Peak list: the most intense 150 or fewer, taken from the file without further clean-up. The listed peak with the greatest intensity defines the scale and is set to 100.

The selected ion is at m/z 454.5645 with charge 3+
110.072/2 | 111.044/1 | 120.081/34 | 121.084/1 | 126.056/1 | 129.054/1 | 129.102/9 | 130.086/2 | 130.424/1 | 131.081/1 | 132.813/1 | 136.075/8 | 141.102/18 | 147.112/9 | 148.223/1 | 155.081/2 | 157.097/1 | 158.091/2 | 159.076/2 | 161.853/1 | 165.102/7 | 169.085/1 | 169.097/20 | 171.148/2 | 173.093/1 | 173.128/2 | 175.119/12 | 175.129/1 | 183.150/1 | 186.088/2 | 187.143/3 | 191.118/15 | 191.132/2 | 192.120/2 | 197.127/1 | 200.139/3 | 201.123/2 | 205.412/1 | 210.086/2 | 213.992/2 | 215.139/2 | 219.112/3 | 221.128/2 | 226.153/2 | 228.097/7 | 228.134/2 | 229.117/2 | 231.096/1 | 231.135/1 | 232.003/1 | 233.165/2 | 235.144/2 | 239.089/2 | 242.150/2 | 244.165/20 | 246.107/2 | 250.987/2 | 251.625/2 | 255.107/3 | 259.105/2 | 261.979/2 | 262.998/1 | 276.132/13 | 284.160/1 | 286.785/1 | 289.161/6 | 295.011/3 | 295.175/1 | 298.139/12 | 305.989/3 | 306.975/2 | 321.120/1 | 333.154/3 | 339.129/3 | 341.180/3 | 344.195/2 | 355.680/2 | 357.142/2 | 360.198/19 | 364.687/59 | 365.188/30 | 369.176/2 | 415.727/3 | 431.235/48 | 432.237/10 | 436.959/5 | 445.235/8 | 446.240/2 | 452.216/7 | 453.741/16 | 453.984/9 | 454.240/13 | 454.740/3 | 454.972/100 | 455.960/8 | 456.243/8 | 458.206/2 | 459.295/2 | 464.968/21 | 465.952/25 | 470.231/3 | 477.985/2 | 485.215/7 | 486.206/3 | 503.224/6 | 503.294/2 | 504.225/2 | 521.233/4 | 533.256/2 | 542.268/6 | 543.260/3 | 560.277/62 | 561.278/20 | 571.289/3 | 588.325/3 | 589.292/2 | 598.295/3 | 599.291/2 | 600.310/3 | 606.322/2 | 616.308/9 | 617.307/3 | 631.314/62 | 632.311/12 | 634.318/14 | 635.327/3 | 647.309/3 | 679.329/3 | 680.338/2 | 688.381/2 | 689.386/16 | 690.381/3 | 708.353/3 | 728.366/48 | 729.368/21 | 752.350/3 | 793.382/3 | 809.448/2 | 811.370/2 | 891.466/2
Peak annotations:
m/z 120.081: immonium F
m/z 121.084: immonium F 13C
m/z 141.102: internal PA-CO
m/z 158.091: y1-NH3
m/z 169.097: internal PA
m/z 175.119: y1
m/z 186.088: internal QG
m/z 187.143: internal TL-CO
m/z 197.127: internal TL-H2O
m/z 215.139: internal TL
m/z 228.097: internal GST-H2O
m/z 246.107: internal GST
m/z 259.105: b2-NH3
m/z 276.132: b2
m/z 289.161: y2
m/z 298.139: internal PAE
m/z 333.154: b3
m/z 355.680: y7-H2O(2+)
m/z 360.198: y3
m/z 364.687: y7(2+)
m/z 365.188: y7(2+) 13C
m/z 369.176: internal PAEA
m/z 431.235: y4
m/z 432.237: y4 13C
m/z 503.224: b5-H2O
m/z 504.225: b5-H2O 13C
m/z 521.233: b5
m/z 542.268: y5-H2O
m/z 560.277: y5
m/z 561.278: y5 13C
m/z 599.291: y12-NH3(2+)
m/z 606.322: a6
m/z 616.308: b6-H2O
m/z 617.307: b6-H2O 13C
m/z 631.314: y6
m/z 634.318: b6
m/z 635.327: b6 13C
m/z 728.366: y7
m/z 729.368: y7 13C
Best hit: FQGSTLPAEAANR (prob. 0.99)
Calculated mass: 1360.6735 Da; Mass error: -1.4 ppm; Protein match: Trafficking protein particle complex subunit 9 (TRAPPC9, Q96Q05); Location: 271-283

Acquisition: The sample was obtained from Homo sapiens. Proteolysis: trypsin. Fragmentation mode: HCD.